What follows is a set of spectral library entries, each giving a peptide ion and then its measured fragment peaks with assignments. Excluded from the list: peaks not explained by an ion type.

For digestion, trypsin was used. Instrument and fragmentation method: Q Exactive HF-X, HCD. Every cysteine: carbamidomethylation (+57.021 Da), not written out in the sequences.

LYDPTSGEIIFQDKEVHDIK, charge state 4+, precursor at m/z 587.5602
136.078	100.0 imm. Y
249.163	83.5 a2+
629.833	54.4 y10++
686.375	52.3 y11++
260.200	50.4 y2+
120.082	44.3 imm. F
879.467	33.3 y15++
653.018	31.1 y17+++ M+1
129.104	29.5 y1-H2O+
147.115	26.4 y1+
743.420	26.2 y12++ M+1
929.989	24.8 y16++
392.187	23.2 b3+
277.159	22.9 b2+
742.921	22.0 y12++
835.954	20.6 y14++
652.683	20.4 y17+++
356.223	16.6 internal EII
274.108	11.7 internal SGE
130.088	11.5 y1-NH3+
314.141	11.0 internal DPT
102.057	10.6 imm. E
Chance of being right: 99%

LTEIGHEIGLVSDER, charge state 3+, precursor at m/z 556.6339
304.165	100.0 y2+
506.227	56.5 y4+
775.405	56.0 y7+
187.147	50.2 a2+
215.142	43.2 b2+
605.296	42.3 y5+
888.490	35.2 y8+
777.902	35.2 y14++
1017.535	27.7 y9+
606.308	27.2 y11++
175.121	24.8 y1+
197.131	24.1 b2-H2O+
110.073	23.1 imm. H
950.505	22.7 b9+
727.377	19.9 y13++
577.802	17.1 y10++
437.220	16.9 internal EIGH
662.855	16.0 y12++
780.398	12.8 b7+
324.134	11.9 internal GHE
102.057	11.5 imm. E
1063.591	11.1 b10+
195.091	11.0 internal GH
231.100	10.0 internal TE
1211.608	8.7 y11+
Chance of being right: 99%

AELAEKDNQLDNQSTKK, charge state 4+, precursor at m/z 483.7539
173.094	100.0 a2+
201.090	73.8 b2+
129.104	51.3 y1-H2O+
102.057	34.9 imm. E
820.425	34.5 y7+
577.972	23.1 y15+++
147.115	21.6 y1+
540.282	20.9 y14+++
809.917	17.5 y14++
705.396	15.7 y6+
774.397	15.4 y13++
463.294	12.9 y4+
709.875	11.8 y12++
765.888	11.6 y13-NH3++
353.202	11.4 y6++
130.088	9.8 y1-NH3+
344.690	9.5 y6-NH3++
933.506	8.2 y8+
101.072	7.6 imm. Q
688.365	6.8 y6-NH3+
Chance of being right: 99%

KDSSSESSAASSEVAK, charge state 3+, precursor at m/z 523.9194
620.331	100.0 y6+
691.369	91.1 y7+
129.104	53.9 y1-H2O+
790.338	36.3 b8-H2O+
102.057	33.3 imm. E
762.407	33.0 y8+
533.297	28.8 y5+
879.385	26.1 b9+
634.273	23.6 b6+
721.320	17.9 y15++
808.336	17.8 b8+
505.232	17.3 b5+
849.445	16.3 y9+
703.301	16.3 b7-H2O+
487.221	16.2 b5-H2O+
218.153	15.8 y2+
317.221	13.9 y3+
130.088	12.7 y1-NH3+
352.153	11.4 b7-H2O++
147.114	11.4 y1+
Chance of being right: 99%

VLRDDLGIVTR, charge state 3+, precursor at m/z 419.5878
375.240	100.0 y3+
769.430	57.6 b7+
599.322	49.0 b5+
545.347	45.8 y5+
276.170	28.9 y2+
175.121	21.4 y1+
143.120	20.4 internal LG-CO
488.326	20.3 y4+
579.344	18.1 y10++
229.121	15.6 internal DL
300.164	13.6 b5++
522.801	9.3 y9++
259.143	9.0 y2-NH3+
500.251	8.8 internal LRDD
712.409	8.5 b6+
185.167	8.4 a2+
171.115	6.7 internal LG
882.515	6.1 b8+
854.520	5.1 a8+
188.124	4.9 y3++
741.432	4.9 a7+
158.094	4.3 y1-NH3+
244.666	4.2 y4++
527.337	4.2 y5-H2O+
387.168	4.1 internal RDD
213.163	3.5 b2+
358.211	3.3 y3-NH3+
357.229	2.7 y3-H2O+
Chance of being right: 99%

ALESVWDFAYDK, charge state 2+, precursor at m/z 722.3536
157.136	100.0 a2+
185.131	75.9 b2+
944.426	58.2 y7+
120.083	34.5 imm. F
1130.531	25.8 y9+
758.345	24.9 y6+
643.317	23.3 y5+
425.208	22.3 y3+
496.246	18.2 y4+
383.197	17.7 b4-H2O+
1259.576	17.4 y10+
314.175	12.8 b3+
262.145	12.7 y2+
159.094	12.1 imm. W
1043.496	10.9 y8+
147.115	10.3 y1+
199.074	9.4 internal ES-H2O
298.143	9.2 internal ESV-H2O
401.209	7.3 b4+
482.268	7.1 b5-H2O+
243.137	6.2 internal LE
102.057	6.2 imm. E
302.118	6.1 internal WD
129.104	5.5 y1-H2O+
449.187	5.2 internal WDF
130.089	5.0 y1-NH3+
334.146	4.8 internal DFA
217.084	4.6 internal ES
1241.558	4.6 y10-H2O+
520.222	4.0 internal WDFA
312.158	4.0 internal LES-H2O
330.170	3.4 internal LES
215.141	3.3 internal LE-CO
244.134	3.2 y2-H2O+
464.204	2.9 y7-NH3++
187.110	2.5 internal SV
219.115	2.5 internal FA
136.078	2.1 imm. Y
316.156	2.1 internal ESV
Chance of being right: 99%